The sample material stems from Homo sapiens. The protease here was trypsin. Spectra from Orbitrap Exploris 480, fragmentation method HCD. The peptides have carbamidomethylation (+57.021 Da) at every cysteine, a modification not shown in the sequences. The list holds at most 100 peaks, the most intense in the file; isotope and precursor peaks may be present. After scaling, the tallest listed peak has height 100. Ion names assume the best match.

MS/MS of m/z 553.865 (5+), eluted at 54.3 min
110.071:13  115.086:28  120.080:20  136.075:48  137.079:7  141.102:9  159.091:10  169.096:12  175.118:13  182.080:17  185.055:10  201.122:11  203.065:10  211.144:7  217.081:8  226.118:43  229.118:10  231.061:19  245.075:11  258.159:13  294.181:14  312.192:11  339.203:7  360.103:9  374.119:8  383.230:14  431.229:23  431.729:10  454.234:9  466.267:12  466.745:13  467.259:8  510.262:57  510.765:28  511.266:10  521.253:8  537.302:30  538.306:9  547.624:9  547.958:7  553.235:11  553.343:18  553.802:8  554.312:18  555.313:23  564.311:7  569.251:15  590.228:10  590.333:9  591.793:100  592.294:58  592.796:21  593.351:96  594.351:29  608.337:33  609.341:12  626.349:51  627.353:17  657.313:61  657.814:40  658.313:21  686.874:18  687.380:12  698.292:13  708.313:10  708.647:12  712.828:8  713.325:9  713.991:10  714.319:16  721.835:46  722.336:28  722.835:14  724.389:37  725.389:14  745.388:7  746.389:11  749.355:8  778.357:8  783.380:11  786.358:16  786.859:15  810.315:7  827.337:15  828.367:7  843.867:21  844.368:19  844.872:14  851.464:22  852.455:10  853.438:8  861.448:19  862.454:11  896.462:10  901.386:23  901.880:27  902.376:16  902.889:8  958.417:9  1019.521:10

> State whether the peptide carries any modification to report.
Negative.

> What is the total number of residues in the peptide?
25 residues.

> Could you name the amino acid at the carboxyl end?
That is arginine (R).

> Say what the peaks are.
175.118	y1+ +R
593.351	y5+
724.389	y6+ +M
861.448	y7+ +H
431.229	y7++
466.745	y8++ +A
1019.521	y9+ +S
510.262	y9++
591.793	y10++ +Y
657.313	y11++ +M
721.835	y12++ +E
786.358	y13++ +E
843.867	y14++ +D
901.386	y15++ +D
713.991	y18+++ +PQL
169.096	b2+ +AP
383.230	b4+ +LT
626.349	b7+ +ATA
851.464	b9+ +PQ
712.828	y12-H2O++
713.325	y12-NH3++
537.302	b6-H2O+
608.337	b7-H2O+
141.102	a2+
201.122	LD-CO internal
203.065	DD-CO internal
211.144	PL internal
217.081	DE-CO internal
226.118	PQ internal
229.118	LD internal
231.061	DD internal
245.075	DE internal
294.181	PLT-H2O internal
312.192	PLT internal
339.203	PQL internal
360.103	DDE internal
374.119	DEE internal
555.313	PLTATA internal
569.251	PQLDD internal
698.292	PQLDDE internal
110.071	imm H
136.075	imm Y
137.079	imm Y iso1
431.729	y7++ iso1
510.765	y9++ iso1
511.266	y9++ iso2
538.306	b6-H2O+ iso1
592.294	y10++ iso1
592.796	y10++ iso2
594.351	y5+ iso1
609.341	b7-H2O+ iso1
627.353	b7+ iso1
657.814	y11++ iso1
658.313	y11++ iso2
714.319	y18+++ iso1
722.336	y12++ iso1
722.835	y12++ iso2
725.389	y6+ iso1
786.859	y13++ iso1
844.368	y14++ iso1
844.872	y14++ iso2
862.454	y7+ iso1
901.880	y15++ iso1
902.376	y15++ iso2

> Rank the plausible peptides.
APLTATAPQLDDEEMYSAHMPAHLR
Probability: 0.99
Next best: n/a

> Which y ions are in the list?
y1, y5, y6, y7, y8, y9, y10, y11, y12, y13, y14, y15 and y18.

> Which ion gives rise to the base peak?
The ion at m/z 591.793 is y10++, corresponding to the last 10 residues (YSAHMPAHLR), charge 2+.

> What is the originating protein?
Marginal zone B- and B1-cell-specific protein (MZB1, Q8WU39), residues 25 to 49.

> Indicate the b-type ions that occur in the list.
b2, b4, b7 and b9.